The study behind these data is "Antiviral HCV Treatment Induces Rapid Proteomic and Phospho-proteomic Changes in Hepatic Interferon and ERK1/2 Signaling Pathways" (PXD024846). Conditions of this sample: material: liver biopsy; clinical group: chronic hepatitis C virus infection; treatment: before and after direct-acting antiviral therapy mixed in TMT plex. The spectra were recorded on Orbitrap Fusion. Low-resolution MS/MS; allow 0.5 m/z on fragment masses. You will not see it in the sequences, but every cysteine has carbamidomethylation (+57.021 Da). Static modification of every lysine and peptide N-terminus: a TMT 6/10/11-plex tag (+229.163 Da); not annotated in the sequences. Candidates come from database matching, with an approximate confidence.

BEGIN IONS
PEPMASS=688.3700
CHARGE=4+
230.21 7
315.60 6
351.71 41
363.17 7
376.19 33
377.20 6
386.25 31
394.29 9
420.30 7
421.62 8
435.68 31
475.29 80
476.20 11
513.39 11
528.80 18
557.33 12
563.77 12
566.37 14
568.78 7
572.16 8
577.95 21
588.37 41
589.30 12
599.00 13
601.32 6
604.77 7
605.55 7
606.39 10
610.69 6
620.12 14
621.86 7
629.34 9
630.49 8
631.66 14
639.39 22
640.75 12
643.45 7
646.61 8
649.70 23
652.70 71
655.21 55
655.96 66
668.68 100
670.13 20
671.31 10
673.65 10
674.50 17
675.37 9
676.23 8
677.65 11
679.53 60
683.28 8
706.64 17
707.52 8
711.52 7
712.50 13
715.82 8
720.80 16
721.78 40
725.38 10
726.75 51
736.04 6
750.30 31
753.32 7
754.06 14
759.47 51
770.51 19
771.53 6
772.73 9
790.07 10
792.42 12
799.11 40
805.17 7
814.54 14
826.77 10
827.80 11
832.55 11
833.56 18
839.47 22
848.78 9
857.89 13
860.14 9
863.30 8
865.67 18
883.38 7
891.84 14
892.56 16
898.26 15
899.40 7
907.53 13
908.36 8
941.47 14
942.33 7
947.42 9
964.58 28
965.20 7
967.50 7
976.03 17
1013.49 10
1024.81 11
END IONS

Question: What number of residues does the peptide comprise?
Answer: Residue count: 19.

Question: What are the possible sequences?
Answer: KDS(ph)VWGSGGGQQSVNHLVK
Probability correct: 0.99

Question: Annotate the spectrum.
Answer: b2(2+) 351.71, y4(2+) 363.17, y1 376.19, y1 M+1 377.20, b3-H3PO4(2+) 386.25, y5(2+) 420.30, b4-H3PO4(2+) or b3(2+) 435.68, y2 475.29, y2 M+1 476.20, b5-H3PO4(2+) 528.80, b6-H3PO4(2+) 557.33, y3 588.37, y3 M+1 589.30, b6(2+) 606.39, b8-H3PO4(2+) 629.34, y10(2+) 670.13, a2 674.50, b16(3+) 721.78, y4 725.38, b11-H3PO4(2+) 750.30, b17(3+) 759.47, y13(2+) 770.51, y14(2+) 799.11, b12-H3PO4(2+) 814.54, y5 839.47, b13-H3PO4(2+) 857.89, b12(2+) 863.30, y15(2+) 891.84, y16(2+) 941.47, b15-H3PO4(2+) 964.58, b15(2+) 1013.49

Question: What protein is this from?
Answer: Programmed cell death protein 4 (PDCD4, Q53EL6), residues 311 to 329.

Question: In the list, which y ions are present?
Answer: y1, y2, y3, y4, y5, y10, y13, y14, y15 and y16.